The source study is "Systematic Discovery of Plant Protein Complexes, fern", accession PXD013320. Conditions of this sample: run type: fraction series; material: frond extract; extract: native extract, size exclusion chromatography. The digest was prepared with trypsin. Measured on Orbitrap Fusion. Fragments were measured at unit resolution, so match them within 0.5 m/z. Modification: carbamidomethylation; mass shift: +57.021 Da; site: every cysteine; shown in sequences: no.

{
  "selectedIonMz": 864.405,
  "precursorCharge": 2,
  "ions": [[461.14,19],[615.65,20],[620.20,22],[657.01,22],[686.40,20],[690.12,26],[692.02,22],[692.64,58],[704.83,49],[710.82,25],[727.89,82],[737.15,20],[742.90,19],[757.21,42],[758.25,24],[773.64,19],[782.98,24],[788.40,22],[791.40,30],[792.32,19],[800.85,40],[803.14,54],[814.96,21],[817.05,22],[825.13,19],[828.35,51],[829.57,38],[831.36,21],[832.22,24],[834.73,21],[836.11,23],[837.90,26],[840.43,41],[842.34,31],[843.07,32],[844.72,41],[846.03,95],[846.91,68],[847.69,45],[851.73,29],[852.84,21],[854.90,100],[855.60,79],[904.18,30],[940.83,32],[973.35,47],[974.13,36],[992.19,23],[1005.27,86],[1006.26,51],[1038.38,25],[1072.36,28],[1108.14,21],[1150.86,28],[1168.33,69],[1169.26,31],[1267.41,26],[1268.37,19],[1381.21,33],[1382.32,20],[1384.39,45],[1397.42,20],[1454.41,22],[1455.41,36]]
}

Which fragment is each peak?
620.20 y6 | 757.21 y7 | 904.18 y8 | 1005.27 y9 | 1168.33 y10 | 1454.41 y13 | 727.89 y13²⁺ | 1108.14 b9 | 1381.21 b12 | 791.40 b14²⁺ | 855.60 precursor-H2O²⁺ | 758.25 y7 iso1 | 1006.26 y9 iso1 | 1169.26 y10 iso1 | 1382.32 b12 iso1

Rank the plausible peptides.
1. SWASQYTFHTGDSLK - 0.99

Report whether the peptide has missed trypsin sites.
None were missed.